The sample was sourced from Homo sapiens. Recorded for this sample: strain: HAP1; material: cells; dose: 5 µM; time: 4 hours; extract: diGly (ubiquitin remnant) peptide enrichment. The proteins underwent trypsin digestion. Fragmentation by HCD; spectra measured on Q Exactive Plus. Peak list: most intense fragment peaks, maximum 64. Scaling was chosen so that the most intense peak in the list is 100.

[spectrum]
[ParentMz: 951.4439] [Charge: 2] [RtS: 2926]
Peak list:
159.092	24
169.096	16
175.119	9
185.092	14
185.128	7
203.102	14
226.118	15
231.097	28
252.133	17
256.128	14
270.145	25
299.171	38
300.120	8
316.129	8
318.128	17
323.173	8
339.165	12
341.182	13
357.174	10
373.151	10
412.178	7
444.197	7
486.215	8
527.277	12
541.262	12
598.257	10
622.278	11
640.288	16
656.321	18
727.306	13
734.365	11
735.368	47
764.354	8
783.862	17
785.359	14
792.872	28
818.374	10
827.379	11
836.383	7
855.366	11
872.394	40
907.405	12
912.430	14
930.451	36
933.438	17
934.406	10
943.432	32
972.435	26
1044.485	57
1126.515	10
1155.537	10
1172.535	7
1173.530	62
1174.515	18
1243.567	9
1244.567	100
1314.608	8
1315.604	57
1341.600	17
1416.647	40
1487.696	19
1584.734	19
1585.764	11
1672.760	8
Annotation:
* 185.128 = y1 +R[+10.0083]
* 299.171 = y2 +N
* 527.277 = y4 +LD
* 656.321 = y5 +E
* 785.359 = y6 +E
* 872.394 = y7 +S
* 943.432 = y8 +A
* 1044.485 = y9 +T
* 1173.530 = y10 +E
* 1244.567 = y11 +A
* 1315.604 = y12 +A
* 1416.647 = y13 +T
* 1487.696 = y14 +A
* 1584.734 = y15 +P
* 792.872 = y15(2+)
* 836.383 = y16(2+) +S
* 231.097 = b2 +TE
* 318.128 = b3 +S
* 486.215 = b5 +PA
* 855.366 = y7-NH3
* 1155.537 = y10-H2O
* 783.862 = y15-H2O(2+)
* 827.379 = y16-H2O(2+)
* 300.120 = b3-H2O
* 640.288 = b7-H2O
* 203.102 = a2
* 169.096 = internal PA
* 185.092 = internal SP
* 252.133 = internal PAT-H2O
* 256.128 = internal SPA
* 270.145 = internal PAT
* 341.182 = internal PATA
* 357.174 = internal SPAT
* 541.262 = internal PATAAE
Hits: {"TESPATAAETASEELDNR[+10.0083]": "90%"}
Mods: a heavy SILAC label on R18 | Formula: C69[13C]6H122N18[15N]4O35 | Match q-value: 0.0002 | From protein: Structural maintenance of chromosomes protein 4 (SMC4, Q9NTJ3) | Residues: 39-56 | Organism: Homo sapiens